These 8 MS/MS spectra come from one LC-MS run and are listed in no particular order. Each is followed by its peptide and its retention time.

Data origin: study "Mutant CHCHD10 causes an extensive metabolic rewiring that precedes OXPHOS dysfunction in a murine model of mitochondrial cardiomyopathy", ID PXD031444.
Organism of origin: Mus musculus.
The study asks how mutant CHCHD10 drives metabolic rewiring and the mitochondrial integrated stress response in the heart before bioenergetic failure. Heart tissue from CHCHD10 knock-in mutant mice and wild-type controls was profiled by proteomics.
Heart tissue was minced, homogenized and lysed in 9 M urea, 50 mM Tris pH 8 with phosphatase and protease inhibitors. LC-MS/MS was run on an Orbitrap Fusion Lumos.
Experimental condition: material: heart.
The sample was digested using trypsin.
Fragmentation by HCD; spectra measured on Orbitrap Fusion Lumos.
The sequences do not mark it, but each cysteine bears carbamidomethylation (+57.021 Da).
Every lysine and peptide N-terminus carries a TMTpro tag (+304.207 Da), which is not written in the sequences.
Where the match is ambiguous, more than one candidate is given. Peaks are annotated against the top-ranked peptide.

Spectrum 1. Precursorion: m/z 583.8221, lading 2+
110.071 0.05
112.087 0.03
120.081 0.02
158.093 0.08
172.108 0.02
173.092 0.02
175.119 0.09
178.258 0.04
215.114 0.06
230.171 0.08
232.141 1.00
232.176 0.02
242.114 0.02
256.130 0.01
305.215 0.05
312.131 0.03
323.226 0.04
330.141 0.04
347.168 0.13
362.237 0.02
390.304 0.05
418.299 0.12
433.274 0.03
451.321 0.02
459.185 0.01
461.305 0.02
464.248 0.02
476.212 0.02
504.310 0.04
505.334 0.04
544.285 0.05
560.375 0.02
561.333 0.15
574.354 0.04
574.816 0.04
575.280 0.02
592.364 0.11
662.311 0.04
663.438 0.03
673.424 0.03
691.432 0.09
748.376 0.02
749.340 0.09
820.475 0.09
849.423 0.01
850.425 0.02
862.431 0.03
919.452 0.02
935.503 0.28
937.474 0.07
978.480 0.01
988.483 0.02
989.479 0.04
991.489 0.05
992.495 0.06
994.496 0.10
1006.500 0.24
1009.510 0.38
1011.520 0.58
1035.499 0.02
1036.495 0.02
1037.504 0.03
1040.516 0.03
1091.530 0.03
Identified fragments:
y(1) +R 175.119
y(2) +G 232.141
y(3) +D 347.168
y(4) +E 476.212
y(5) +V 575.280
y(6) +S 662.311
y(7) +S 749.340
b(1) +L 418.299
b(2) +S 505.334
b(3) +S 592.364
b(4) +V 691.432
b(5) +E 820.475
b(6) +D 935.503
y(1)-NH3 158.093
y(2)-NH3 215.114
y(3)-NH3 330.141
y(4)-NH3 459.185
b(3)-H2O 574.354
b(4)-H2O 673.424
a(1) 390.304
a(4) 663.438
prec-H2O²⁺ 574.816
immonium R-NH3 112.087
cleaved tag 305.215
Peptide matches:
- LSSVEDGR (prob. 0.99)
RT: 25.5 min

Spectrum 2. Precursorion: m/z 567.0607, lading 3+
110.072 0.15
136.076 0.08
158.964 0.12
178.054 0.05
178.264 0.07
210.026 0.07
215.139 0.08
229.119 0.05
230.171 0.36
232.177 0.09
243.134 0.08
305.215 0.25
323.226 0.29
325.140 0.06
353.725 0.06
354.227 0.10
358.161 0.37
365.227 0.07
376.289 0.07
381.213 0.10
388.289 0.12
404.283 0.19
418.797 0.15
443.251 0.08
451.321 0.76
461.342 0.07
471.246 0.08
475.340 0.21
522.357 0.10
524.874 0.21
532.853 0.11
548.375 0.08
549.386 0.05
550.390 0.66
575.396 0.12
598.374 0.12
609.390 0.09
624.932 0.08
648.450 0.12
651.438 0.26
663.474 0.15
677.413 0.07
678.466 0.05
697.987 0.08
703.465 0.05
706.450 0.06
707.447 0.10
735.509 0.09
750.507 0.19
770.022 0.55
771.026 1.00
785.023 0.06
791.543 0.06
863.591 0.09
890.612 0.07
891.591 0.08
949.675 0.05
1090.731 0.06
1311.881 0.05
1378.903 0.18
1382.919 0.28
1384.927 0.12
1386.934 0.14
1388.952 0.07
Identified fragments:
y(1) +K 451.321
y(2) +V 550.390
y(3) +T 651.438
y(4) +V 750.507
y(5) +I 863.591
y(6)²⁺ +K 648.450
b(1) +V 404.283
b(2)²⁺ +K 418.797
b(3) +I 949.675
b(3)²⁺ 475.340
b(4)²⁺ +V 524.874
b(5)²⁺ +T 575.396
b(6)²⁺ +V 624.932
a(1) 376.289
cleaved tag 305.215
Peptide matches:
- VKIVTVK (prob. 0.99)
RT: 50.3 min

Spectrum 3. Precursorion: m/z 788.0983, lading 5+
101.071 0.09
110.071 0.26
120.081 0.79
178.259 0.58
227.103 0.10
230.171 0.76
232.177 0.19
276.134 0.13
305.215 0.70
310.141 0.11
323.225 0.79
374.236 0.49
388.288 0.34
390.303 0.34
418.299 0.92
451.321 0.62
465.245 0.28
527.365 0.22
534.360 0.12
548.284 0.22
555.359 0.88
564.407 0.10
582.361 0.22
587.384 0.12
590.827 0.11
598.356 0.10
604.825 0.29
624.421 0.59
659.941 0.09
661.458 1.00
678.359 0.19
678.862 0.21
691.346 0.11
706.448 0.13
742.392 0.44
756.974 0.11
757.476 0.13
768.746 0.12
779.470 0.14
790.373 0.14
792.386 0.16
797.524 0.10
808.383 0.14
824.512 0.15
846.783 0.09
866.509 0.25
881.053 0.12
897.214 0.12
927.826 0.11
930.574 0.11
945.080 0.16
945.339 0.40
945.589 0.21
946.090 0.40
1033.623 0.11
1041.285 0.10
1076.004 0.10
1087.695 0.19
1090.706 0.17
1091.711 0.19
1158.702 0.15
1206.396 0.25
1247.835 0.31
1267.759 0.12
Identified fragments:
y(1) +K 451.321
y(2) +L 564.407
y(3) +P 661.458
y(6) +PGK 1247.835
y(6)²⁺ 624.421
y(7)²⁺ +A 659.941
b(1) +I 418.299
b(2) +H 555.359
b(5) +PVD 866.509
b(7)²⁺ +KL 706.448
b(8)²⁺ +T 756.974
b(14)³⁺ 824.512
b(16)³⁺ +FA 897.214
a(1) 390.303
a(2) 527.365
int. PGK 587.384
int. PGKPL 797.524
immonium Q 101.071
immonium H 110.071
immonium F 120.081
cleaved tag 305.215
b(8)²⁺+i 757.476
Peptide matches:
- IHPVDKLTIQGLKDFAPGKPLK (prob. 0.99)
RT: 77.1 min

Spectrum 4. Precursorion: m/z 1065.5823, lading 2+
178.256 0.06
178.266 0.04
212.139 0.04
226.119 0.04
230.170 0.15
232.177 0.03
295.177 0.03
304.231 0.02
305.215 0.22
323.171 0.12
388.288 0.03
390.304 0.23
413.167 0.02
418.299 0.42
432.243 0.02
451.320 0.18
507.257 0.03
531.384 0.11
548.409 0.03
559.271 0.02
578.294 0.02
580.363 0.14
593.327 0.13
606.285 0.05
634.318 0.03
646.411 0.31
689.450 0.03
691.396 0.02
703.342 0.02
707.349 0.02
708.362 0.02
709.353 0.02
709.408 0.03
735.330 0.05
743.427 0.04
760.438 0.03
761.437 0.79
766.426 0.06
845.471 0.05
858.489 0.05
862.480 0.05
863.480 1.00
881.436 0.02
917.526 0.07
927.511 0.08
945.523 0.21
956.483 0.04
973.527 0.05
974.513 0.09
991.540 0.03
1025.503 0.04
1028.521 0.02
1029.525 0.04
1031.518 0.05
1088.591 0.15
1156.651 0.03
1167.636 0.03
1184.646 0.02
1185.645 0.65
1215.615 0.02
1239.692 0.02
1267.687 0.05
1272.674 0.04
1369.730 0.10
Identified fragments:
y(1) +K 451.320
y(2) +E 580.363
y(3) +E 709.408
y(4) +G 766.426
y(5) +P 863.480
y(6) +Q 991.540
y(7) +P 1088.591
y(8) +P 1185.645
y(8)²⁺ 593.327
y(9) +S 1272.674
y(10) +P 1369.730
b(1) +I 418.299
b(2) +L 531.384
b(3) +D 646.411
b(4) +D 761.437
b(5) +P 858.489
b(6) +S 945.523
b(9) +PPQ 1267.687
y(3)-H2O 691.396
y(5)-H2O 845.471
y(6)-H2O 973.527
y(6)-NH3 974.513
y(8)-H2O 1167.636
b(4)-H2O 743.427
b(6)-H2O 927.511
a(1) 390.304
a(6) 917.526
a(9) 1239.692
int. PQ 226.119
int. PPQ 323.171
int. PGEE 413.167
int. PSPPQ 507.257
int. PPQPGE 606.285
cleaved tag 305.215
Peptide matches:
- ILDDPSPPQPGEEK (prob. 0.99)
RT: 52.9 min

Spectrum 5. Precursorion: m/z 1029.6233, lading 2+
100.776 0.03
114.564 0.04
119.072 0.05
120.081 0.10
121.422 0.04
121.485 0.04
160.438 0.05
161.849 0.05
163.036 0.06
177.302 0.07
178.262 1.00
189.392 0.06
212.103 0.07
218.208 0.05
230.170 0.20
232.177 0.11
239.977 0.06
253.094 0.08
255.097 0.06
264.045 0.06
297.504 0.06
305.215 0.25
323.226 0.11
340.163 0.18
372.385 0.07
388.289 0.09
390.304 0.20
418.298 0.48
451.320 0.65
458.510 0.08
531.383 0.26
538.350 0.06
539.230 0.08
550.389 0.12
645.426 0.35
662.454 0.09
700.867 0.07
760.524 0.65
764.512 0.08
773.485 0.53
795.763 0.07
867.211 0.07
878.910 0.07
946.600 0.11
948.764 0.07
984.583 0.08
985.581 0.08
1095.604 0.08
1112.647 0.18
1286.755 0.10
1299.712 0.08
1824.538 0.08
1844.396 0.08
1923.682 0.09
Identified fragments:
y(1) +K 451.320
y(2) +V 550.389
y(4) +PL 760.524
y(5) +W 946.600
b(1) +L 418.298
b(2) +L 531.383
b(3) +N 645.426
b(4) +Q 773.485
b(6) +PN 984.583
b(7) +Q 1112.647
b(7)-NH3 1095.604
a(1) 390.304
int. PN 212.103
int. NQP 340.163
cleaved tag 305.215
b(6)+i 985.581
Peptide matches:
- LLNQPNQWPLVK (prob. 0.99)
RT: 83.9 min

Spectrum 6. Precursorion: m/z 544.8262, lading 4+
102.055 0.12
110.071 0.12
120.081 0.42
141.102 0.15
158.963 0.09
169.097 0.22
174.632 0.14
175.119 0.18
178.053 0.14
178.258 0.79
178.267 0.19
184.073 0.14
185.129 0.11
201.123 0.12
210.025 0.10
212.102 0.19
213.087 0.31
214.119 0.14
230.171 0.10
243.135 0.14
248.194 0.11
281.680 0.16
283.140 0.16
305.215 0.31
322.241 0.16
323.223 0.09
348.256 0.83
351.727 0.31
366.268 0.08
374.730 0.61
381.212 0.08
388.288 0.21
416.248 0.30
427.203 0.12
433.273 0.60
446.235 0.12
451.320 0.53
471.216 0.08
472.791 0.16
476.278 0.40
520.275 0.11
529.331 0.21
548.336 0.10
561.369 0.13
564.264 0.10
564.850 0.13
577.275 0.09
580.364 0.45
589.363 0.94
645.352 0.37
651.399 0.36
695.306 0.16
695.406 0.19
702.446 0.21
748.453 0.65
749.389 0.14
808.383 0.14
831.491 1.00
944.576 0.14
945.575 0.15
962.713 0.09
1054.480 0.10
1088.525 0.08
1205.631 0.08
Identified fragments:
y(1) +K 451.320
y(2) +E 580.364
y(3) +A 651.399
y(4) +P 748.453
y(4)²⁺ 374.730
b(2) +GN 476.278
b(3) +L 589.363
b(4) +L 702.446
b(5) +E 831.491
b(6) +L 944.576
y(2)-H2O²⁺ 281.680
a(3) 561.369
int. AAA 214.119
immonium E 102.055
cleaved tag 305.215
b(6)+i 945.575
Peptide matches:
- GNLLELLAAASAPAEK (prob. 0.99)
Further peaks fit a co-eluting peptide: QPDLFKDIVNMLMHHDR (5+, m/z 544.30): y(1) 175.119, y(3) 427.203, y(4) 564.264, b(3) 645.352, y(5) 695.306, y(6) 808.383
RT: 112.0 min

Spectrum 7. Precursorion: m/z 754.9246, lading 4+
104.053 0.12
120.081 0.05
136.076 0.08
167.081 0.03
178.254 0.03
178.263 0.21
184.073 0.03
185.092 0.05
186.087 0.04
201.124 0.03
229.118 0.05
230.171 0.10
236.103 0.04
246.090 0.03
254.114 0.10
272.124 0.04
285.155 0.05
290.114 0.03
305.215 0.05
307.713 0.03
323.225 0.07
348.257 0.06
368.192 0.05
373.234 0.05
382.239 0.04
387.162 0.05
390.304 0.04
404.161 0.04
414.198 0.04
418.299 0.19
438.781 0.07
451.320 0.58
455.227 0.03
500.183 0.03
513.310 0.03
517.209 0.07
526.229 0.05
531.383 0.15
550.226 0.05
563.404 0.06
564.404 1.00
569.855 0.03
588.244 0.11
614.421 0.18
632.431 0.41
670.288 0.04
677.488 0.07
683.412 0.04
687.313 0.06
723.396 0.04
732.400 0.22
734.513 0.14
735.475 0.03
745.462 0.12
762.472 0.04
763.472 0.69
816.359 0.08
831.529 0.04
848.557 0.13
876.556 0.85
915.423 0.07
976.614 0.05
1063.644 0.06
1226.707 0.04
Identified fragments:
y(1) +K 451.320
y(2) +L 564.404
y(3) +I 677.488
y(4) +G 734.513
y(5) +N 848.557
y(7) +GA 976.614
y(8) +S 1063.644
y(9) +Y 1226.707
b(1) +I 418.299
b(2) +I 531.383
b(3) +T 632.431
b(4) +M 763.472
b(5) +L 876.556
y(5)-NH3 831.529
b(3)-H2O 614.421
b(4)-H2O 745.462
a(1) 390.304
a(4) 735.475
int. PS-H2O 167.081
int. PS 185.092
int. NA 186.087
int. VE-CO 201.124
int. VE 229.118
int. MN 246.090
int. PSS-H2O 254.114
int. PSS 272.124
int. NAV 285.155
int. SMNA 404.161
int. NAVE 414.198
int. PSSMN 517.209
int. PSSMNA 588.244
immonium M 104.053
immonium Y 136.076
cleaved tag 305.215
Peptide matches:
- IITMLPSSMNAVEVYSGANGILK (prob. 0.99)
RT: 113.7 min

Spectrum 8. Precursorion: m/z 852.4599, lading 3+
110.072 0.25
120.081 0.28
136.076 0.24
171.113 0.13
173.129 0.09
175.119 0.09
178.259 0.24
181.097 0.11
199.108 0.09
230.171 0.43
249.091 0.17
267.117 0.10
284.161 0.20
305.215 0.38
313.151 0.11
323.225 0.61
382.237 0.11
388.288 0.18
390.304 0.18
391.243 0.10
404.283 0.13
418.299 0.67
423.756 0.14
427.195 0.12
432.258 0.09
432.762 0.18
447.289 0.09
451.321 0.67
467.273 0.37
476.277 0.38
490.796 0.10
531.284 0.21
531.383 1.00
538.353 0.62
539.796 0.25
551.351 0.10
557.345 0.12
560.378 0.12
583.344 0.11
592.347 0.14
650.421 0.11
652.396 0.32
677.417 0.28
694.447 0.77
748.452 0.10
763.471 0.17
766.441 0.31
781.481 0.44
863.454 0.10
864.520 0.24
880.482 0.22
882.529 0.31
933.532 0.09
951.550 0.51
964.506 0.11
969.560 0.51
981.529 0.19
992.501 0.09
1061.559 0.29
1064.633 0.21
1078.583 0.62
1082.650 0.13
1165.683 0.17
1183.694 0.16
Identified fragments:
y(1) +K 451.321
y(2) +S 538.353
y(3) +N 652.396
y(4) +N 766.441
y(5) +N 880.482
y(6) +T 981.529
y(7) +P 1078.583
y(7)²⁺ 539.796
b(1) +L 418.299
b(2) +I 531.383
b(3) +Y 694.447
b(4) +S 781.481
b(5) +T 882.529
b(6) +S 969.560
b(7) +L 1082.650
b(8) +T 1183.694
y(5)-NH3 863.454
y(6)-NH3 964.506
y(7)-NH3 1061.559
y(7)-NH3²⁺ 531.284
b(4)-H2O 763.471
b(5)-H2O 864.520
b(6)-H2O 951.550
b(7)-H2O 1064.633
b(8)-H2O 1165.683
a(1) 390.304
int. PT-CO 171.113
int. PT-H2O 181.097
int. PT 199.108
int. TM[+15.9949] 249.091
int. PTN 313.151
int. PTNN 427.195
immonium F 120.081
immonium Y 136.076
cleaved tag 305.215
Peptide matches:
- LIYSTSLTM[+15.9949]FPTNNNSK (prob. 0.99)
RT: 76.3 min